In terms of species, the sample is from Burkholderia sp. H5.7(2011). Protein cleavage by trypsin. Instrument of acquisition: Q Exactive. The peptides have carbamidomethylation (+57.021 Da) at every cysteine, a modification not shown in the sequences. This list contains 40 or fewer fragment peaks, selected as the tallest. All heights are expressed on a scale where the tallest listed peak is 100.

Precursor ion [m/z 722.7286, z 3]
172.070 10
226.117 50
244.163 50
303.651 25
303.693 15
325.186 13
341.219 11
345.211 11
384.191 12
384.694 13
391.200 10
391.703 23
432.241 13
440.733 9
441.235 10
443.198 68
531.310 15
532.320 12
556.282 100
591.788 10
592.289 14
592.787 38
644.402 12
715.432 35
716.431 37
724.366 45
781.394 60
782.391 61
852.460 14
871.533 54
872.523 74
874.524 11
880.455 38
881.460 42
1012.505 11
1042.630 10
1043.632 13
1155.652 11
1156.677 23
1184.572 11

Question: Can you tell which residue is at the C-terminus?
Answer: K, that is, lysine.

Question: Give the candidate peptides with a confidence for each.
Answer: {"GRNDIPQVMNGLGVAIVSTPK": "very strong, 99%"}

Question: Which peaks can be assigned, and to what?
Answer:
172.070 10 internal NG
226.117 50 internal PQ
244.163 50 y2
303.651 25 ?
303.693 15 ?
325.186 13 internal PQV
341.219 11 internal LGVA
345.211 11 y3
384.191 12 ?
384.694 13 ?
391.200 10 b7^2+
391.703 23 ?
432.241 13 y4
440.733 9 b8^2+
441.235 10 b8^2+ iso1
443.198 68 b4
531.310 15 y5
532.320 12 ?
556.282 100 b5
591.788 10 b11^2+
592.289 14 b11^2+ iso1
592.787 38 ?
644.402 12 y6
715.432 35 y7
716.431 37 ?
724.366 45 ?
781.394 60 b7
782.391 61 b7 iso1
852.460 14 a8
871.533 54 y9
872.523 74 ?
874.524 11 ?
880.455 38 b8
881.460 42 b8 iso1
1012.505 11 ?
1042.630 10 ?
1043.632 13 ?
1155.652 11 y12
1156.677 23 ?
1184.572 11 ?

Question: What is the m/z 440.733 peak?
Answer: At m/z 440.733 the ion is b8^2+, which denotes the first 8 residues (GRNDIPQV), charge 2+.

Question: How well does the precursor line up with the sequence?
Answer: Using the theoretical m/z of 722.7282, one obtains an error of +0.6 ppm.

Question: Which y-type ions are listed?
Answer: y2, y3, y4, y5, y6, y7, y9 and y12.

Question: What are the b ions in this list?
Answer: b4, b5, b7, b8 and b11.